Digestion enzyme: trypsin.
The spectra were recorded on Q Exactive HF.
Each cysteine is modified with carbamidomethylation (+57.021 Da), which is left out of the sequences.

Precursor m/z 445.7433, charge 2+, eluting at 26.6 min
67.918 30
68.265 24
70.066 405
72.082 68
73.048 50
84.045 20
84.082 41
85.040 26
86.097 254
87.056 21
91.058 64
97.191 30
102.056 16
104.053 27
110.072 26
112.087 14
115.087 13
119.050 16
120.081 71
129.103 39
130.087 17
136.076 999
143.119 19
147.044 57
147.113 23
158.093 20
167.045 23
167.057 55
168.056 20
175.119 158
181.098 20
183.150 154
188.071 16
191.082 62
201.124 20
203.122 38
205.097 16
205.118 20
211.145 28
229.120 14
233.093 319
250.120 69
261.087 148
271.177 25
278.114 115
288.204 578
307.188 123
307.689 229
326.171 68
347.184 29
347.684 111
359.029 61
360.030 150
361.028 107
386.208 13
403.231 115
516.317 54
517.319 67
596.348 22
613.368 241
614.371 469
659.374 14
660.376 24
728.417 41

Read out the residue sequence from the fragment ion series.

With a charge of 2+, the precursor at m/z 445.7433 amounts to 889.472 Da as a neutral molecule.

Starting from water plus a proton (19.018), the y series reads from the C-terminus:
y1 175.119: +156.101 = R
y2 288.204: +113.085 = L/I
y3 403.231: +115.027 = D
y4 516.317: +113.086 = L/I
y5 613.368: +97.051 = P
Last y -> MH+ (whole peptide): 277.11 = possibly N + Y

From these steps alone: <gap 277.11>PLDLR. L is written for L/I.

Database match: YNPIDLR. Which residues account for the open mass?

277.11 Da is YN, whose residues add up to 277.106.
Whole peptide: calculated 889.466 Da, measured 889.472.

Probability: 99%
Peak annotations:
ion	m/z
imm(P)	70.07
imm(L/I)	86.10
imm(N)	87.06
imm(R-NH3)	112.09
imm(Y)	136.08
y(1)-NH3	158.09
y(1)	175.12
internal-PI-CO	183.15
internal-ID-CO	201.12
internal-PI	211.15
internal-ID	229.12
a(2)	250.12
b(2)-NH3	261.09
y(2)-NH3	271.18
b(2)	278.11
y(2)	288.20
y(5)^2	307.19
internal-PID	326.17
y(3)-NH3	386.21
y(3)	403.23
y(4)	516.32
y(5)-NH3	596.35
y(5)	613.37